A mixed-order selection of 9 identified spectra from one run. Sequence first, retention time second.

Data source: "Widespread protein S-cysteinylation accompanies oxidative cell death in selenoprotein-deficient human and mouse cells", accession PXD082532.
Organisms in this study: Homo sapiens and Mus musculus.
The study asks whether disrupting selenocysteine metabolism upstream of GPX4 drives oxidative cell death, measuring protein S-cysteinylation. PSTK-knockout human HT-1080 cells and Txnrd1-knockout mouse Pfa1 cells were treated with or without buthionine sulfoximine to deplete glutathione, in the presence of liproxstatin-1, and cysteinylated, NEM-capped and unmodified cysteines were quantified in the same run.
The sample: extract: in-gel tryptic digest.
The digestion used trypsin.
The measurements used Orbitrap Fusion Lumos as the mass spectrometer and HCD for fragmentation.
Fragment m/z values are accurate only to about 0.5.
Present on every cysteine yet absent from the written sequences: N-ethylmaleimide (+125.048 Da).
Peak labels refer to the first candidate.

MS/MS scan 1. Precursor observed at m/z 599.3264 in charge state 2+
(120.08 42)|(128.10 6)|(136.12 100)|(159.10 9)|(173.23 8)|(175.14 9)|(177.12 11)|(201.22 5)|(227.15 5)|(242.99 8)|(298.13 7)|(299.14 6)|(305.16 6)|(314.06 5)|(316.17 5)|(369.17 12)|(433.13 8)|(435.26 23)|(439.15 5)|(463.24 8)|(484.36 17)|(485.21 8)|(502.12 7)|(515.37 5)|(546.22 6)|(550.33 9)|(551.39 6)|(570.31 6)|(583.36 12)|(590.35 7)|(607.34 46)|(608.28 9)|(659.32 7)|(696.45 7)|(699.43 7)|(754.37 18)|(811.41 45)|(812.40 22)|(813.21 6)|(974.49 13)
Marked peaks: {"y1 +R": 175.14, "y4 +PLV": 484.36, "y5 +V": 583.36, "y6 +L": 696.45, "b2 +CS": 316.17, "b3 +W": 502.12, "b6 +LVP": 811.41, "y3-H2O": 369.17, "b2-H2O": 298.13, "prec-H2O++": 590.35, "immonium W": 159.10, "b6 M+1": 812.40}
Assignment: CSWLVPLVR
Reliability: 0.99
Retention time: 117.1 min

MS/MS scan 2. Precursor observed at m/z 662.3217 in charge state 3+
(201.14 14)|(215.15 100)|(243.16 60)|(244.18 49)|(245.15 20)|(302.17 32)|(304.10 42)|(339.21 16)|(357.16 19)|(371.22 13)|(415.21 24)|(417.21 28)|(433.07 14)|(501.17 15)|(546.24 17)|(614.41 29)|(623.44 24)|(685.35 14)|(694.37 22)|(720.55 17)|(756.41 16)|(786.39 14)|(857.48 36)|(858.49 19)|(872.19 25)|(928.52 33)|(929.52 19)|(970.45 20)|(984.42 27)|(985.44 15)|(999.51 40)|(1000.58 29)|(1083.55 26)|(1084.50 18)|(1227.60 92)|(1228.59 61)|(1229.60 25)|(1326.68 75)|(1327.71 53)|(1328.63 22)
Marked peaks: {"y2 +PK": 244.18, "y3 +L": 357.16, "y5 +HE": 623.44, "y6 +A": 694.37, "y7 +Y": 857.48, "y8 +A": 928.52, "y9 +A": 999.51, "y10 +C": 1227.60, "y10++": 614.41, "y11 +V": 1326.68, "y12++ +I": 720.55, "y15++ +GDM": 872.19, "b2 +IE": 243.16, "b4 +GD": 415.21, "b5 +M": 546.24, "a2": 215.15, "y7 M+1": 858.49, "y8 M+1": 929.52, "y9 M+1": 1000.58, "y10 M+1": 1228.59, "y11 M+1": 1327.71}
Assignment: IEGDMIVCAAYAHELPK
Reliability: 0.99
Retention time: 88.9 min

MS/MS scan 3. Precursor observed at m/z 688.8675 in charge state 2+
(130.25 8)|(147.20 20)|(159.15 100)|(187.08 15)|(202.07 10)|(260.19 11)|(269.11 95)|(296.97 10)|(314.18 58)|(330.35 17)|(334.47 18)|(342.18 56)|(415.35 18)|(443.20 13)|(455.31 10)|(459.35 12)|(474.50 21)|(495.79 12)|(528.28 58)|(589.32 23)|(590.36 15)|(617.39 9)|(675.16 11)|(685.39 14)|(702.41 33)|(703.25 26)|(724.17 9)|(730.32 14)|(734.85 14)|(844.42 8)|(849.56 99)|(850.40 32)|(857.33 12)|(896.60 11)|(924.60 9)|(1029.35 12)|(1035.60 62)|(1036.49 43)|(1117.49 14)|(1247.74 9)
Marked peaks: {"y1 +K": 147.20, "y2 +I": 260.19, "y4 +TL": 474.50, "y5 +D": 589.32, "y6 +L": 702.41, "y7 +F": 849.56, "y8 +W": 1035.60, "b2 +CI": 342.18, "b3 +W": 528.28, "b4 +F": 675.16, "b8": 1117.49, "y1-NH3": 130.25, "y6-NH3": 685.39, "a2": 314.18, "immonium W": 159.15, "y7 M+1": 850.40, "y8 M+1": 1036.49}
Assignment: CIWFLDTLIK
Reliability: 0.99
Retention time: 133.8 min

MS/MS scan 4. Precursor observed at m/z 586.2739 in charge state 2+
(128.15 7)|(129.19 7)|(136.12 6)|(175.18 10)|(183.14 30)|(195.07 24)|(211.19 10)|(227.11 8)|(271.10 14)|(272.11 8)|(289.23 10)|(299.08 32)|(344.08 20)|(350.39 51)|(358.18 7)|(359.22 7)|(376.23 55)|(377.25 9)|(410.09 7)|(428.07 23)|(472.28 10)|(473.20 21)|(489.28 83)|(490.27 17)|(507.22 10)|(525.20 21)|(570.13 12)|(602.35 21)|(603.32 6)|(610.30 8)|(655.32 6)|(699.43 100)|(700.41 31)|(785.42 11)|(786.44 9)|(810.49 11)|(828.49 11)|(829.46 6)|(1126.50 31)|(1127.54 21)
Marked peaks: {"y1 +R": 175.18, "y2 +N": 289.23, "y3 +S": 376.23, "y4 +L": 489.28, "y5 +I": 602.35, "y6 +P": 699.43, "y6++": 350.39, "y7 +E": 828.49, "b2 +CD": 344.08, "b3 +E": 473.20, "b4 +P": 570.13, "y2-H2O": 271.10, "y3-H2O": 358.18, "y3-NH3": 359.22, "y7-H2O": 810.49, "a5": 655.32, "y4-NH3 or y8++": 472.28, "y3 M+1": 377.25, "y4 M+1": 490.27, "y5 M+1": 603.32, "y6 M+1": 700.41, "y7 M+1": 829.46}
Assignment: CDEPILSNR
Reliability: 0.99
Retention time: 55.7 min

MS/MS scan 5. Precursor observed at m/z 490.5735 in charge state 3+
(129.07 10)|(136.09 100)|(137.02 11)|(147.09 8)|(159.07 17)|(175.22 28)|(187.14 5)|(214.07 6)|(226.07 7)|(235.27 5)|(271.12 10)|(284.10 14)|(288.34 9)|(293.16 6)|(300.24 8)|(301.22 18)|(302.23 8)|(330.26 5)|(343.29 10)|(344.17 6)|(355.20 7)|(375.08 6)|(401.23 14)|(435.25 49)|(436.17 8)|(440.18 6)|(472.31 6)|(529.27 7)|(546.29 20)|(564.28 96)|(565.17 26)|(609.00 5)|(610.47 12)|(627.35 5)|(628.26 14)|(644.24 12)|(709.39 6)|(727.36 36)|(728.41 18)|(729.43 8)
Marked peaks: {"y1 +R": 175.22, "y3 +FI": 435.25, "y4 +E": 564.28, "y5 +Y": 727.36, "b2 +WN": 301.22, "b4 +VE": 529.27, "b5 +D": 644.24, "y2-NH3": 271.12, "y4-H2O": 546.29, "y5-H2O": 709.39, "y5-H2O++": 355.20, "b2-NH3": 284.10, "immonium Y": 136.09, "immonium W": 159.07, "y3 M+1": 436.17, "y4 M+1": 565.17, "y5 M+1": 728.41}
Assignment: WNVEDVYEFIR
Reliability: 0.99
Retention time: 106.1 min

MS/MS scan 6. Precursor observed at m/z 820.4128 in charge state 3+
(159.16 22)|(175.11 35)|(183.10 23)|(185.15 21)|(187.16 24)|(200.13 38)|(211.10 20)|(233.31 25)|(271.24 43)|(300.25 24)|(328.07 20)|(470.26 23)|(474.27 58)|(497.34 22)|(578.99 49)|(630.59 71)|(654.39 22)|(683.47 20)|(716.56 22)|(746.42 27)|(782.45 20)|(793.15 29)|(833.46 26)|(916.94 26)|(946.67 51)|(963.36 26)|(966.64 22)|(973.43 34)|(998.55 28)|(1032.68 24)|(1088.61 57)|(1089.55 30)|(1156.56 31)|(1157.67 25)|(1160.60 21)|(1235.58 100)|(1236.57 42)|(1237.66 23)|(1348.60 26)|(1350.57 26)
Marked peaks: {"y1 +R": 175.11, "y3 +LW": 474.27, "y5 +GV": 630.59, "y7 +CD": 973.43, "y8 +D": 1088.61, "y9 +F": 1235.58, "y10 +L": 1348.60, "y15++": 946.67, "b2 +AQ": 200.13, "b3 +A": 271.24, "b5 +LL": 497.34, "b7 +AD": 683.47, "b8 +V": 782.45, "b10 +DT": 998.55, "b2-NH3": 183.10, "immonium W": 159.16, "y8 M+1": 1089.55, "y9 M+1": 1236.57}
Assignment: AQALLADVDTLLFDCDGVLWR
Reliability: 0.99
Retention time: 132.2 min

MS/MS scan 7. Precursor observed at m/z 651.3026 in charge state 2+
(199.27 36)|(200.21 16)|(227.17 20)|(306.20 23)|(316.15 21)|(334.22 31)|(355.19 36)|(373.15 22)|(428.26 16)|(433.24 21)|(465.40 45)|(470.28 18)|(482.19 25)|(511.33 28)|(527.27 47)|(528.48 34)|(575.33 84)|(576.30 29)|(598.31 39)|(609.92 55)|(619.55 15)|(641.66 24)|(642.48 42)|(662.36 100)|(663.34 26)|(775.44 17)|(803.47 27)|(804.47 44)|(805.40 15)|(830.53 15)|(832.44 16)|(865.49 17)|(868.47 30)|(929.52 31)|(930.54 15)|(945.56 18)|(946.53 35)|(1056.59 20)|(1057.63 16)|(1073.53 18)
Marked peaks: {"y5": 575.33, "y6 +S": 662.36, "y7 +L": 775.44, "y8 +G": 832.44, "y9 +P": 929.52, "y9++": 465.40, "y11 +SG": 1073.53, "b2 +CS": 316.15, "b3 +G": 373.15, "b4 +P": 470.28, "b5 +G": 527.27, "y11-NH3": 1056.59, "b3-H2O": 355.19, "prec-H2O++": 642.48, "y5 M+1": 576.30, "y6 M+1": 663.34, "y9 M+1": 930.54, "y11-NH3 M+1": 1057.63}
Assignment: CSGPGLSPGM[Oxidation]VR
Reliability: 0.99
Retention time: 49.9 min

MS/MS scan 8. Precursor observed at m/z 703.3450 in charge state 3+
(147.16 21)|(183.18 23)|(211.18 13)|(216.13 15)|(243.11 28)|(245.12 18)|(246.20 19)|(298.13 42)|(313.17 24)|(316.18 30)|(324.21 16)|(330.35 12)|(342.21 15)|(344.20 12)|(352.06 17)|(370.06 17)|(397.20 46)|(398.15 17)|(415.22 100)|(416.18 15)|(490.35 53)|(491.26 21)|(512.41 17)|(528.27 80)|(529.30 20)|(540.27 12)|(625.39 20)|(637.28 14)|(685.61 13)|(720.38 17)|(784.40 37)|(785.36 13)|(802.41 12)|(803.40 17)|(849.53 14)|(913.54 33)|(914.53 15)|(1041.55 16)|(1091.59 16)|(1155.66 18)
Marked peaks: {"y1 +K": 147.16, "y2 +V": 246.20, "y4 +PF": 490.35, "y5 +M[Oxidation]": 637.28, "y6 +F": 784.40, "y7 +E": 913.54, "y8 +Q": 1041.55, "y9 +N": 1155.66, "b2 +CS": 316.18, "b3 +V": 415.22, "b4 +L": 528.27, "b5 +P": 625.39, "b5++": 313.17, "y8-H2O++": 512.41, "b2-H2O": 298.13, "b3-H2O": 397.20, "b6-H2O": 720.38, "b14-H2O++": 849.53, "b3-H2O M+1": 398.15, "b3 M+1": 416.18, "y4 M+1": 491.26, "b4 M+1": 529.30, "y6 M+1": 785.36, "y7 M+1": 914.53}
Assignment: CSVLPLSQNQEFM[Oxidation]PFVK
Reliability: 0.99
Retention time: 109.8 min

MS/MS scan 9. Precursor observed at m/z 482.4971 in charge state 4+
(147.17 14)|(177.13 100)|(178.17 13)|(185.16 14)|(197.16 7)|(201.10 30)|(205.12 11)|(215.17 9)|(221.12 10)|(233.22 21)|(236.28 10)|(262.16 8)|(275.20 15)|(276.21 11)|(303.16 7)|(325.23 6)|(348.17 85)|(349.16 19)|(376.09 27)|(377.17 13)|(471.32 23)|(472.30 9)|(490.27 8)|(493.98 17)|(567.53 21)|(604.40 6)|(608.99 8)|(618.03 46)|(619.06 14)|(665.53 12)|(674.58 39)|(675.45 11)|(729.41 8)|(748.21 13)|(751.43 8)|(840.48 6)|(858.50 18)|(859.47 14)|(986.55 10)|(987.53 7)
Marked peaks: {"y1 +K": 147.17, "y2 +K": 275.20, "y4 +PV": 471.32, "y4++": 236.28, "y6 +EE": 729.41, "y7 +E": 858.50, "y8 +K": 986.55, "y8++": 493.98, "y9++ +F": 567.53, "y10++ +T": 618.03, "y11++ +I": 674.58, "y12++ +F": 748.21, "b2 +GF": 205.12, "y7-H2O": 840.48, "y10-H2O++": 608.99, "y11-H2O++": 665.53, "a2": 177.13, "y4 M+1": 472.30, "y8 M+1": 987.53}
Assignment: GFCFITFKEEEPVKK
Reliability: 0.99
Retention time: 86.2 min